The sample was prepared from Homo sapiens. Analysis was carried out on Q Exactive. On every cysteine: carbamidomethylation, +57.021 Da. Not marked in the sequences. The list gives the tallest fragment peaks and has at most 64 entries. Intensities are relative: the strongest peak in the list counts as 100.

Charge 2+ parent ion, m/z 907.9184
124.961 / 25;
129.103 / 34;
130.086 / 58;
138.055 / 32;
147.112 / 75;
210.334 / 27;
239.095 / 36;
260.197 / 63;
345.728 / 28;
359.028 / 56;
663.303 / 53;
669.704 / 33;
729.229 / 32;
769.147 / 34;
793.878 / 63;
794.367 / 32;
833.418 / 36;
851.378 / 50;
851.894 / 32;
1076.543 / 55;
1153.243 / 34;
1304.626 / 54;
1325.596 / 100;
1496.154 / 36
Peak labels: none made
ID: unassigned
Observed mass: 1813.822 Da